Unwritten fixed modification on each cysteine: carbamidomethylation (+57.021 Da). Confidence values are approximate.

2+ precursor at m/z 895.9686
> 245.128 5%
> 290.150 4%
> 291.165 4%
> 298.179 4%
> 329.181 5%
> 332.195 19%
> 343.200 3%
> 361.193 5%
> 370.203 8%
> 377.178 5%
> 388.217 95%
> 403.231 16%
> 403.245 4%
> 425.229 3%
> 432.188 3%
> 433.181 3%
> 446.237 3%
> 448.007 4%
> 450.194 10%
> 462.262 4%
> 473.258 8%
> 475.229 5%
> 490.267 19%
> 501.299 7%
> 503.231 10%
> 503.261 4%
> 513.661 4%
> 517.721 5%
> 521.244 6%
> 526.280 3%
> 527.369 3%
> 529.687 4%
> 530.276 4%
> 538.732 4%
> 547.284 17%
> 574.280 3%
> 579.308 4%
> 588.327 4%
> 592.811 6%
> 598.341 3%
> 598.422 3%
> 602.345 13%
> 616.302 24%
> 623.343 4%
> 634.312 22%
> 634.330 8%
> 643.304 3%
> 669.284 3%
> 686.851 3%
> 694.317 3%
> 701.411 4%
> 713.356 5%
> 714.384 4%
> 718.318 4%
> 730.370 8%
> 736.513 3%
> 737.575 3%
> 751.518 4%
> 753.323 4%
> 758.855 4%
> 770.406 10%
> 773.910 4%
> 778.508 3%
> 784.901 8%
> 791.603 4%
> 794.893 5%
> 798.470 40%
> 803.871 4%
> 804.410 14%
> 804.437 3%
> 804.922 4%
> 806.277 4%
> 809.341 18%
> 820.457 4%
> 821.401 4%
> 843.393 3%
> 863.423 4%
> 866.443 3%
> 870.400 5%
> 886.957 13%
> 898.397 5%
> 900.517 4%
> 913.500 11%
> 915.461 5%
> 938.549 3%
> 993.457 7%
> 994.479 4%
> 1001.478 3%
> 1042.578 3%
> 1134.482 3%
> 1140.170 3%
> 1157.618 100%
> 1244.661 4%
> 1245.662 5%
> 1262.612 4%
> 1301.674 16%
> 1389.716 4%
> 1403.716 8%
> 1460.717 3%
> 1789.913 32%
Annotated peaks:
- 291.165: y3
- 388.217: y4
- 501.299: y5
- 602.345: y6
- 701.411: y7
- 798.470: y8
- 913.500: y9
- 1157.618: y11
- 579.308: y11 2+
- 1244.661: y12
- 1301.674: y13
- 730.370: y15 2+
- 332.195: b3
- 403.231: b4
- 490.267: b5
- 547.284: b6
- 634.312: b7
- 993.457: b10
- 1403.716: b14
- 370.203: y4-H2O
- 794.893: y16-H2O 2+
- 616.302: b7-H2O
- 713.356: b8-H2O
- 886.957: p-H2O 2+
- 245.128: internal PF
- 1245.662: y12 M+1
Proposed peptide: AIFASGSPFDPVTLPSGK [99%]
Bond coverage: 12 of 17; Source protein: Malic enzyme (ME1, B8Y898); Residues: 428-445; Observed mass: 1789.923 Da

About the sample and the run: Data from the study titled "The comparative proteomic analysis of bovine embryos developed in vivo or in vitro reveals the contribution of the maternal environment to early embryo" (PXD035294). The biological source of the sample is Bos taurus. Conditions of this sample: material: pool of 4 embryos; time: 8-12 cell stage. The peptides result from digestion with trypsin. The mass spectrometer was timsTOF.